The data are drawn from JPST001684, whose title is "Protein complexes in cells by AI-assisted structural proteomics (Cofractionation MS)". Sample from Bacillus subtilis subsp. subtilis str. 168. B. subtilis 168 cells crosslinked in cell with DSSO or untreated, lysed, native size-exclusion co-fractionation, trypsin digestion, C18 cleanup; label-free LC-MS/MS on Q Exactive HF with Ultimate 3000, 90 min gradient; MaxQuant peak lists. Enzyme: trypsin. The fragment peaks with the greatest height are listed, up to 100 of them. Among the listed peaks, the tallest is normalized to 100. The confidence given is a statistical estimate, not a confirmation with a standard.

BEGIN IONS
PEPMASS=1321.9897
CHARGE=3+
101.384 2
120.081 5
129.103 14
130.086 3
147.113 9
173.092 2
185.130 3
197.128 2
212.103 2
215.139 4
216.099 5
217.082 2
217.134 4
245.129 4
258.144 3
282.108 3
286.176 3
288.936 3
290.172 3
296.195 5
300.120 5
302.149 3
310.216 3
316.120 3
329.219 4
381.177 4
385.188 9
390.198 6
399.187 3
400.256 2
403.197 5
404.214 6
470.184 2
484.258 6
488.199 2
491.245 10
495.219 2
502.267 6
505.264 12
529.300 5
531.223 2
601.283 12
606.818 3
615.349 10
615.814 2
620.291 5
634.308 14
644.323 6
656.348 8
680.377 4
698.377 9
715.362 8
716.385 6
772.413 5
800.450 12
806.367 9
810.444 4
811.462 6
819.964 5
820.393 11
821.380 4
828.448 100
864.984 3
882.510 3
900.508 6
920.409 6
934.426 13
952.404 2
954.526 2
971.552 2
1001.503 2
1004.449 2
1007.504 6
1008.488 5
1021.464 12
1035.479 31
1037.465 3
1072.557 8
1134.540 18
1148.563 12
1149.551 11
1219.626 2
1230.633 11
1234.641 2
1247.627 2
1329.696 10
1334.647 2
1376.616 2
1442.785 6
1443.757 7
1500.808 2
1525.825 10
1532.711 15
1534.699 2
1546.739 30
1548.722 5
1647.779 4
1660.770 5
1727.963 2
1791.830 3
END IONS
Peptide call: KVTAEDALPFGTVLTLAATGSEMNPDSVITNWETNE(me)K [uncertain] or KVTAEDALPFGTVLTLAATGSEMNPDSVITNWE(me)TNEK [uncertain]
Same sequence; the site is what is uncertain.
Annotated peaks (first sequence):
147.113,y1+
290.172,y2+
404.214,y3+
505.264,y4+
634.308,y5+
820.393,y6+
934.426,y7+
1035.479,y8+
1148.563,y9+
1247.627,y10+
1334.647,y11+
1546.739,y13+
1660.770,y14+
1791.830,y15+
1004.449,y17++
329.219,b3+
400.256,b4+
529.300,b5+
644.323,b6+
715.362,b7+
828.448,b8+
1072.557,b10+
1230.633,b12+
615.814,b12++
1329.696,b13+
1442.785,b14+
772.413,b15++
1727.963,b17+
129.103,y1-H2O+
130.086,y1-NH3+
952.404,y16-NH3++
810.444,b8-H2O+
606.818,b12-H2O++
656.348,b13-H2O++
1525.825,b15-H2O+
819.964,b16-H2O++
800.450,a8+
173.092,internal TA
185.130,internal AL
197.128,internal LT-H2O
212.103,internal NP
215.139,internal LT
216.099,internal TN
217.082,internal SE
217.134,internal PF-CO
245.129,internal PF
258.144,internal GTV
282.108,internal PDS-H2O
286.176,internal TLA
300.120,internal PDS
302.149,internal PFG
399.187,internal PDSV
403.197,internal PFGT
488.199,internal ETNE(me)
502.267,internal PFGTV
531.223,internal TNWE
615.349,internal PFGTVL
120.081,F immonium